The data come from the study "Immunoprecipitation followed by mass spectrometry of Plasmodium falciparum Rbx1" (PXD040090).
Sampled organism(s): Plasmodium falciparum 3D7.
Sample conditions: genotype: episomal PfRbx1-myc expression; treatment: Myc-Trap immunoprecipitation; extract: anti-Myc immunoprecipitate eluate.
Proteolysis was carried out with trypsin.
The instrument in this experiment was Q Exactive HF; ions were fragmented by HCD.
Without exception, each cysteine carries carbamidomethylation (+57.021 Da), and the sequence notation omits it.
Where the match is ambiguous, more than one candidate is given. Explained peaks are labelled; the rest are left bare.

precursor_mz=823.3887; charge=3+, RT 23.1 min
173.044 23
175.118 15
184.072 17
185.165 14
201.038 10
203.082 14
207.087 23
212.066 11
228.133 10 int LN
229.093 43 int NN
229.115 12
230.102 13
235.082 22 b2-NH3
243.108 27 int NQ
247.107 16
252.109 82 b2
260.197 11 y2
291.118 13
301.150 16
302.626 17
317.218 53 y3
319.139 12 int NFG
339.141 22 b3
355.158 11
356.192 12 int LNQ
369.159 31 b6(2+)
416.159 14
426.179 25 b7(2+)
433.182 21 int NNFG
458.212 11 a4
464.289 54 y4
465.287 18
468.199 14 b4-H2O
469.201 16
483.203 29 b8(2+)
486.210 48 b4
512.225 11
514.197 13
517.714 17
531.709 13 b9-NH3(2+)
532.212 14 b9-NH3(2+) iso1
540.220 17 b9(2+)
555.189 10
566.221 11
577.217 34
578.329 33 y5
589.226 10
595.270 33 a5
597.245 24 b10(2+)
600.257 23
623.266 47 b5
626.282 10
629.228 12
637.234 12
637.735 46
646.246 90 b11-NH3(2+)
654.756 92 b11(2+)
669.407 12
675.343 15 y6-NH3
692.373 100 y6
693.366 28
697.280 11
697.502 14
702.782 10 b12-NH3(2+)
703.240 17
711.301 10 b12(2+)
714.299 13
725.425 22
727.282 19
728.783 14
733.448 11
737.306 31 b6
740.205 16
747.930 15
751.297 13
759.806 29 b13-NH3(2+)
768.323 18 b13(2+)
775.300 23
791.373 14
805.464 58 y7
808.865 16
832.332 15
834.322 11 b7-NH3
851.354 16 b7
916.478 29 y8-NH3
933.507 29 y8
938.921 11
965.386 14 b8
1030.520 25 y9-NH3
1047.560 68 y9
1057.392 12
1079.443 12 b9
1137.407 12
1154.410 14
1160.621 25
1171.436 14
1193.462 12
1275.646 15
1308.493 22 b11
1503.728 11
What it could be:
  HNSFHNNNNNDLNQINNFGIK, 99%
Modified residues: none | Calculated mass: 2467.1377 Da | Bonds covered: 18 of 20 | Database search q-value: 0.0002 | Source protein: Erythrocyte membrane-associated antigen (PF3D7_0703500, Q8IC35) | Protein positions: 725-745 | Species: Plasmodium falciparum | Observed mass: 2467.144 Da | Residues the ladder does not order: H1-N2, I20-K21